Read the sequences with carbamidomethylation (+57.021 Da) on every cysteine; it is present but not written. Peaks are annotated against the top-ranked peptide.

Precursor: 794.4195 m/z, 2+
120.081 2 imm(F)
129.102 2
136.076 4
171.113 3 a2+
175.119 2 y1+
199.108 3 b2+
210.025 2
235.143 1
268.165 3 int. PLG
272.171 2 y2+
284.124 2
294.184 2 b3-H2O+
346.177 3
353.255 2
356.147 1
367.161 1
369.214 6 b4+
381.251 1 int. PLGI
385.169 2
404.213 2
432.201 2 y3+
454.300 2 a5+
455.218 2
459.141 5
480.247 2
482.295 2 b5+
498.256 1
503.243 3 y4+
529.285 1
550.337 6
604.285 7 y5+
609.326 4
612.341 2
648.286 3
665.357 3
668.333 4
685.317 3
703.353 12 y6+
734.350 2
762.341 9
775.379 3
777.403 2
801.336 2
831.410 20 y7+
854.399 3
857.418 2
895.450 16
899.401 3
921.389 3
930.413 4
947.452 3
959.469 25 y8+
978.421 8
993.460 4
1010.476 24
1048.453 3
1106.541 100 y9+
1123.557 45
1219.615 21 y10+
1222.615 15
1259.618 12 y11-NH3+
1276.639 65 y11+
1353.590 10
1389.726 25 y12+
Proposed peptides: {"TPLGIFQQVTACPR": 0.99}
Modified residues: only the fixed ones
Calculated monoisotopic mass: 1586.8239 Da
Precursor mass error: +0.3 ppm
Explained intensity: 59%
Cleavages seen: 12 of 13
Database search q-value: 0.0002
Protein: Uncharacterized protein (PPAR00522_LOCUS6461, A0A7S0URQ0)
Position in protein: 241-254
Neutral mass: 1586.824 Da
Residues the ladder does not order: T1-P2

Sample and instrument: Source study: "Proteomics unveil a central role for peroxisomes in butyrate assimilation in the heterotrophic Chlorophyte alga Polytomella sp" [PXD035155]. The sample originates from Polytomella sp. SAG 198.80. Experimental condition: strain: SAG 198.80; material: cells; medium: HBP medium with butyrate (1 gC/L); time: exponential growth phase. Cleaved with trypsin. The peptides were measured on Q Exactive HF.